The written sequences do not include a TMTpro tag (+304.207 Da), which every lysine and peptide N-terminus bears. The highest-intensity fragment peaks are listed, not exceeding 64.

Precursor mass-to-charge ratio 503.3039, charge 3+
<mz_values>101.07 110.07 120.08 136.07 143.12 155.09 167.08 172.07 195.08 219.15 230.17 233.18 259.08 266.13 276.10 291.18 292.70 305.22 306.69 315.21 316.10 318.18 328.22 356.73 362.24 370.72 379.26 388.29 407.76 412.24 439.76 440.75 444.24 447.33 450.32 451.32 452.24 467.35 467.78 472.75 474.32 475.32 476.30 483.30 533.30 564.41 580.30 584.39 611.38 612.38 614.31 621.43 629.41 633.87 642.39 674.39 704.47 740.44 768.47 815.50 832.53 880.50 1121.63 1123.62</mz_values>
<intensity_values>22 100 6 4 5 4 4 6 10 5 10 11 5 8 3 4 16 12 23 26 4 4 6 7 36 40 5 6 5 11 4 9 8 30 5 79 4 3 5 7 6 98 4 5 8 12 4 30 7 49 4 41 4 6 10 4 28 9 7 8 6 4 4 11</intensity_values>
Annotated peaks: y1 451.32, y2 564.41, y3 621.43, y4 768.47, b1 362.24, b2 475.32, b3 612.38, b3++ 306.69, b4 740.44, b4++ 370.72, b5++ 444.24, b6++ 472.75, y4-CH4SO 704.47, y5-CH4SO 832.53, b6-CH4SO 880.50, a2 447.33, a3 584.39, internal HQ 266.13, internal QM[Oxidation] 276.10, imm. Q 101.07, imm. H 110.07, intact tag 305.22
Sequence: GLHQM[Oxidation]GIK (99%)
Mods: oxidation on M5
Theoretical neutral mass: 1506.8838 Da
Error: +4.0 ppm
Cleavages seen: 7 of 7
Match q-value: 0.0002
Organism: Mus musculus
Order not shown by the fragments: none

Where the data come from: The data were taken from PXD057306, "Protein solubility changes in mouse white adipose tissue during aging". Sample origin: Mus musculus. Recorded for this sample: run type: fraction series; material: white adipose tissue; fraction: basic pH reverse phase fraction 34. The digest was prepared with trypsin. These are HCD spectra acquired on Q Exactive HF.